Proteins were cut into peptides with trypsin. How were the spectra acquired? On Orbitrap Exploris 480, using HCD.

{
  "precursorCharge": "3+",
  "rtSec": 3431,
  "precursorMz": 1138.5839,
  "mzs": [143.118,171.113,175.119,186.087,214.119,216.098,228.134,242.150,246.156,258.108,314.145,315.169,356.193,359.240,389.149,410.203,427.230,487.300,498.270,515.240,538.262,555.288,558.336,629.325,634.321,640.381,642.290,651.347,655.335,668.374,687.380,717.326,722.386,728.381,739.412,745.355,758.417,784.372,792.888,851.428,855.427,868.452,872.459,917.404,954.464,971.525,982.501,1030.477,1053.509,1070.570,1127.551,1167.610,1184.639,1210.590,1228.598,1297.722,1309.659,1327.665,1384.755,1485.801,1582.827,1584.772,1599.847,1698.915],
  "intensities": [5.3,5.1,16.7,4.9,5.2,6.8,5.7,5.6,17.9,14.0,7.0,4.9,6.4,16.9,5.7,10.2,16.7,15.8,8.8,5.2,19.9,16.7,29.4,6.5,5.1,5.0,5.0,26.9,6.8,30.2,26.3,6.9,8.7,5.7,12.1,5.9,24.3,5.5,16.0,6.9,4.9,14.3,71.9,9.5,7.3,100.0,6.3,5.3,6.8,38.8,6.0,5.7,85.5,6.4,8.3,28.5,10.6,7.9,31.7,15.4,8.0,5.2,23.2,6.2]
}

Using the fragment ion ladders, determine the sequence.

The precursor, m/z 1138.5839 with charge state 3+, has neutral mass 3412.730 Da.

Starting from water plus a proton (19.018), the y series reads from the C-terminus:
y1 175.119: +156.101 = R
y2 246.156: +71.037 = A
y3 359.240: +113.084 = L/I
y4 487.300: +128.060 = Q
y5 558.336: +71.036 = A
y6 687.380: +129.044 = E
y7 758.417: +71.037 = A
y8 872.459: +114.042 = N
y9 971.525: +99.066 = V
y11 1184.639: +213.114 = maybe G + R, or N + V; order not shown
y12 1297.722: +113.083 = L/I
y13 1384.755: +87.033 = S
y14 1485.801: +101.046 = T
y15 1599.847: +114.046 = N
y16 1698.915: +99.068 = V
Interval from the last y ion to the full peptide (MH+): 1714.82 = an unassigned stretch

b ladder from the N-terminus, baseline proton = 1.007:
b2 171.113: +170.106 = maybe A + V, or G + L/I; order not shown
b3 242.150: +71.037 = A
b4 356.193: +114.043 = N
b5 427.230: +71.037 = A
b6 555.288: +128.058 = Q
b7 668.374: +113.086 = L/I
b8 739.412: +71.038 = A
b9 868.452: +129.040 = E
b 1127.551: +259.099 = maybe C + R, or M + Q; order not shown
b 1228.598: +101.047 = T
b 1327.665: +99.067 = V
b 1584.772: +257.107 = maybe A + W, or E + Q; order not shown

From b 1584.772, y 1698.915 and the neutral mass: 131.06 = M

These singly charged ions give only part of the sequence: [170.106]ANAQLAE[259.099]TV[257.107]MVNTSL[213.114]VNAEAQLAR. Any L could be I.

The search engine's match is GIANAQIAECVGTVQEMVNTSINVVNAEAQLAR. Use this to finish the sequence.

The gap of 170.106 is GI, calculated 170.106.
The gap of 259.099 is CVG, calculated 259.099.
The gap of 257.107 is QE, calculated 257.101.
The gap of 213.114 is NV, calculated 213.111.
The peptide's calculated mass is 3412.708 Da.

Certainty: 0.99
Labelled peaks: 175.119 [y1]; 246.156 [y2]; 359.240 [y3]; 487.300 [y4]; 558.336 [y5]; 687.380 [y6]; 758.417 [y7]; 872.459 [y8]; 971.525 [y9]; 1184.639 [y11]; 1297.722 [y12]; 1384.755 [y13]; 1485.801 [y14]; 1599.847 [y15]; 1698.915 [y16]; 171.113 [b2]; 242.150 [b3]; 356.193 [b4]; 427.230 [b5]; 555.288 [b6]; 668.374 [b7]; 739.412 [b8]; 868.452 [b9]; 1127.551 [b12]; 1228.598 [b13]; 1327.665 [b14]; 1584.772 [b16]; 855.427 [y8-17]; 1167.610 [y11-17]; 1582.827 [y15-17]; 410.203 [b5-17]; 538.262 [b6-17]; 651.347 [b7-17]; 722.386 [b8-17]; 851.428 [b9-17]; 1053.509 [b11-17]; 1210.590 [b13-18]; 1309.659 [b14-18]; 143.118 [a2]; 640.381 [a7]; 186.087 [AN internal]; 214.119 [VN internal]; 216.098 [NT internal]; 228.134 [VQ internal]; 258.108 [QE internal]; 314.145 [NAQ internal]; 315.169 [VNT internal]; 389.149 [QEM internal]